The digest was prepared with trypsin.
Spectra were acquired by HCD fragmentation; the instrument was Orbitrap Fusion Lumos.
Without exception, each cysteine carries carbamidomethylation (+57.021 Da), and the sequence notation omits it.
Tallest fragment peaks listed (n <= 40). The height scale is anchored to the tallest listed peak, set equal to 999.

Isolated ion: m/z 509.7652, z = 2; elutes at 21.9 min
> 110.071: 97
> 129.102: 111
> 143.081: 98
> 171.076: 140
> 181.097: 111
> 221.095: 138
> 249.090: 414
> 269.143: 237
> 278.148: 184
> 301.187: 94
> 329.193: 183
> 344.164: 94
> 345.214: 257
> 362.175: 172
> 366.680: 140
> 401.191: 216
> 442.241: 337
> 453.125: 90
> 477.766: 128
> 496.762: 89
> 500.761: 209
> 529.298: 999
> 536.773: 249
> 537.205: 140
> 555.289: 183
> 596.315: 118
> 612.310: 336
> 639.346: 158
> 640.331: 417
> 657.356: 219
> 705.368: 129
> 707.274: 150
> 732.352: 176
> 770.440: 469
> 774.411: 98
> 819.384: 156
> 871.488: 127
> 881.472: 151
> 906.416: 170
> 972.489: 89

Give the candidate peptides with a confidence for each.
M(ox)TIQPSPTK, 99%

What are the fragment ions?
129.102 (y1-H2O), 221.095 (a2), 249.090 (b2), 344.164 (b3-H2O), 345.214 (y3), 362.175 (b3), 477.766 (prec-CH4SO^2), 500.761 (prec-H2O^2), 529.298 (y5), 639.346 (y6-H2O), 640.331 (y6-NH3), 657.356 (y6), 770.440 (y7), 871.488 (y8)

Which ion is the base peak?
m/z 529.298 is assigned as y5, that is, the last 5 residues (PSPTK), charge 1+.